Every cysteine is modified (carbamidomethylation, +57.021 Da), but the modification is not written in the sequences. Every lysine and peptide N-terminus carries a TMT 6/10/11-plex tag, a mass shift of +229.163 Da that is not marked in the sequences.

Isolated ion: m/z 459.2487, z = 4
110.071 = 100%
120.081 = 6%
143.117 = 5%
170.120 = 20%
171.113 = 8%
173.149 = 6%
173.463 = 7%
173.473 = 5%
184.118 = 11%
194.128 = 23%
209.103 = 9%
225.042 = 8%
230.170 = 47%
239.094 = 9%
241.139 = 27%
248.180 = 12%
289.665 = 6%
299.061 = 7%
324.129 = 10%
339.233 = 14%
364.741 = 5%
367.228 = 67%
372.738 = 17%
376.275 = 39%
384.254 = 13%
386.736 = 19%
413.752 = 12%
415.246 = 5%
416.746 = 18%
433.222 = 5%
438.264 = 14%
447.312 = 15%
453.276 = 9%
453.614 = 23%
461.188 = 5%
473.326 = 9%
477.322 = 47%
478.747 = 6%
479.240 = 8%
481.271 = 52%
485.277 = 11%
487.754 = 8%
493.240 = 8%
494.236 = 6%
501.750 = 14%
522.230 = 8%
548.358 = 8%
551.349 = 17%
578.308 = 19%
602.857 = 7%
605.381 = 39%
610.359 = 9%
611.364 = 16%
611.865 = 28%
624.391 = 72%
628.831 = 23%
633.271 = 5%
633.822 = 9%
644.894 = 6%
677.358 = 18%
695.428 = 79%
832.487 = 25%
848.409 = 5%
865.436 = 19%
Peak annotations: y1 +K at 376.28 | y2 +T at 477.32 | y3 +F at 624.39 | y4 +A at 695.43 | y5 +H at 832.49 | y5^2 at 416.75 | y6^2 +H at 485.28 | y8^2 +GE at 578.31 | y9^2 +T at 628.83 | y10^2 +P at 677.36 | b1 +H at 367.23 | b1^2 at 184.12 | b2 +N at 481.27 | b2^2 at 241.14 | b3^2 +P at 289.67 | b6 +TGE at 865.44 | b6^2 at 433.22 | b7^2 +H at 501.75 | b6-NH3 at 848.41 | b7-NH3^2 at 493.24 | a1 at 339.23 | a2 at 453.28 | int. HA at 209.10 | int. GEH at 324.13 | int. GEHH at 461.19 | int. PTGEH at 522.23 | imm H at 110.07 | imm F at 120.08 | whole tag at 230.17
Best hit: HNPTGEHHAFTK (prob. 0.99)
Modifications: only the fixed ones; Chemical formula: C76[13C]8H126N22[15N]2O22; Calculated monoisotopic mass: 1832.9688 Da; Share of listed intensity explained: 65%; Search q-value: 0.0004; Protein: P-type Na(+) transporter (CTHT_0049790, G0SBC9); Location: 542-553; Species: Chaetomium thermophilum; Observed mass: 1832.966 Da; Stretches of unproven order: G5-E6

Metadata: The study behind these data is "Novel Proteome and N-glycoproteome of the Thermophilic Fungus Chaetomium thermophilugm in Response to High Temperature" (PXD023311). Sampled organism(s): Thermochaetoides thermophila. Recorded for this sample: strain: CGMCC 3.17990; material: mycelium; medium: CCM medium; time: 3 days growth; temperature: 30, 50 and 55 °C mixed in one TMT set; fraction: 2. Digestion of the proteins employed trypsin. Fragment spectra were generated by HCD and measured on Q Exactive Plus.